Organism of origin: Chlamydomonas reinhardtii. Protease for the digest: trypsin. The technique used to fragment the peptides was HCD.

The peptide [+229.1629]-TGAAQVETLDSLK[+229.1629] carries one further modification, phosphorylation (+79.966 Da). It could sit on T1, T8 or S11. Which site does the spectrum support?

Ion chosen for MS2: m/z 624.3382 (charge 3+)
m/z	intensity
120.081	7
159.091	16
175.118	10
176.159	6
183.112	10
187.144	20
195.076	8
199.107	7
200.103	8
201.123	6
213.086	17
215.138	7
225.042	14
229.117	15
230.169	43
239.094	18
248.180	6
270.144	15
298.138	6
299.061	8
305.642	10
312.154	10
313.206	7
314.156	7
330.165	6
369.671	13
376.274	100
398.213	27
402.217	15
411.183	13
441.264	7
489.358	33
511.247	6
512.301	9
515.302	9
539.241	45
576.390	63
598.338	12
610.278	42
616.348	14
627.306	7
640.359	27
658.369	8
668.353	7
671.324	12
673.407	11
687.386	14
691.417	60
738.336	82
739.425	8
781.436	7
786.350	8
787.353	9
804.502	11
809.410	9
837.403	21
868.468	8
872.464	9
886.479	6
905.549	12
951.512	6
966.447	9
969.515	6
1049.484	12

The signal assigned to b_3 at 539.241, b_4 at 610.278 and b_5 at 738.336 is compatible with T1 and not with T8. Supporting ion data: y_3 at 576.390, y_4 at 691.417 and b_5 at 738.336. Fit: T1, not S11. It sits on T1: [+229.1629]-T[+79.9663]GAAQVETLDSLK[+229.1629].

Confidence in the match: confident, 99%
Identified fragments: 183.112 -> int. SL-H2O | 187.144 -> int. TL-CO | 200.103 -> int. AQ | 201.123 -> int. SL | 215.138 -> int. TL | 229.117 -> int. VE | 230.169 -> whole tag | 312.154 -> int. VET-H2O | 330.165 -> int. VET | 376.274 -> y_1 | 411.183 -> b_1 | 441.264 -> b_3-H3PO4 | 489.358 -> y_2 | 511.247 -> a_3 | 512.301 -> b_4-H3PO4 | 539.241 -> b_3 | 576.390 -> y_3 | 610.278 -> b_4 | 640.359 -> b_5-H3PO4 | 658.369 -> y_10-NH3++ | 673.407 -> y_4-H2O | 691.417 -> y_4 | 738.336 -> b_5 | 739.425 -> b_6-H3PO4 | 804.502 -> y_5 | 809.410 -> a_6 | 837.403 -> b_6 | 868.468 -> b_7-H3PO4 | 905.549 -> y_6 | 966.447 -> b_7 | 969.515 -> b_8-H3PO4 | 1049.484 -> b_8-H2O